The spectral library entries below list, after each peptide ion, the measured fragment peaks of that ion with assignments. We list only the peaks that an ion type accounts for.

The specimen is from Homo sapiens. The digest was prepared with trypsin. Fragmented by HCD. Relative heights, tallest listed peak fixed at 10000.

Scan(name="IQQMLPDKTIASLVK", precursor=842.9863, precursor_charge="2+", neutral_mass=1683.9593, peaks=[(101.071, 1076, "Q immonium"), (129.102, 1072, "y1-18"), (130.086, 722, "y1-17"), (147.112, 1653, "y1"), (225.122, 899, "b2-17"), (242.149, 4181, "b2"), (246.180, 1659, "y2"), (257.123, 1120, "int. QQ"), (260.105, 1062, "int. QM"), (370.207, 4697, "b3"), (373.188, 1096, "int. QML"), (446.297, 776, "y4"), (484.219, 739, "b4-17"), (501.247, 3148, "b4"), (614.330, 2100, "b5"), (626.352, 818, "int. PDKTIA"), (713.902, 1177, "y13-17^2"), (722.412, 1546, "y13^2"), (777.935, 1226, "y14-17^2"), (786.446, 947, "y14^2"), (859.559, 716, "y8"), (1071.638, 10000, "y10"), (1184.723, 2406, "y11"), (1315.766, 1632, "y12"), (1426.798, 748, "y13-17"), (1443.823, 1228, "y13"), (1444.819, 1362, "y13 M+1")])
Est. probability: 99%